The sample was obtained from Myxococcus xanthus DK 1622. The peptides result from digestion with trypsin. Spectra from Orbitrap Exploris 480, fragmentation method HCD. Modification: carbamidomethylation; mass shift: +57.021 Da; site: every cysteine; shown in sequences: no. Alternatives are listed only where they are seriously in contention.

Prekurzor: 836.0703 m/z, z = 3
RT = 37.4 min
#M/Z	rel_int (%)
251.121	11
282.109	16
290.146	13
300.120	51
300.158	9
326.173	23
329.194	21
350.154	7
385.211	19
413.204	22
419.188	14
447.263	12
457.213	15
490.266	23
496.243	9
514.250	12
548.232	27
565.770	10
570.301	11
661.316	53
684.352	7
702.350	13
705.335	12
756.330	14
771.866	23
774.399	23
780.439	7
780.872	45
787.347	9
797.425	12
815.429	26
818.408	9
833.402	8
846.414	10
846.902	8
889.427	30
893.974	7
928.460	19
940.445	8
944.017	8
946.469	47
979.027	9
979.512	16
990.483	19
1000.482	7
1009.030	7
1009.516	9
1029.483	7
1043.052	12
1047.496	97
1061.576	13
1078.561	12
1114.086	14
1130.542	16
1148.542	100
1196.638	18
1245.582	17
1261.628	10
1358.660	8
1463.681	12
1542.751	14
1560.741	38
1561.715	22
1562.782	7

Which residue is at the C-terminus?
R = arginine.

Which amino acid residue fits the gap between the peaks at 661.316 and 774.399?
The separation is 113.083, consistent with leucine or isoleucine (L/I) at residue mass 113.084.

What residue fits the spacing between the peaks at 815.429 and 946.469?
The difference is 131.040, which corresponds to methionine (M), residue mass 131.040.

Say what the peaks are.
- 1148.542: y10
- 1047.496: y9
- 661.316: y5
- 300.120: int(PSD)
- 946.469: b8
- 780.872: y14 2+
- 1560.741: y14
- 889.427: y7
- 548.232: y4
- 815.429: b7
- 774.399: y6
- 771.866: y14-H2O 2+
- 326.173: int(PDL)
- 490.266: b4
- 413.204: int(PSDI)
- 928.460: b8-H2O
- 990.483: y8
- 1245.582: b11
- 282.109: int(PSD-H2O)
- 457.213: int(PDLM)
- 419.188: y3
- 290.146: y2
- 702.350: b6
- 514.250: int(PSDIT)
- 797.425: b7-H2O
- 1463.681: y13
- 1261.628: y11
- 565.770: y10-H2O 2+
- 1358.660: b12
- 1029.483: y9-H2O

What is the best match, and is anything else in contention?
IQFTPDLMPSDITGTDILEEDR (0.99)

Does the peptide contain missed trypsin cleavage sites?
No site was missed.

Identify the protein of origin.
ATPase, AAA family (MXAN_6610, Q1CXZ5), residues 88 to 109.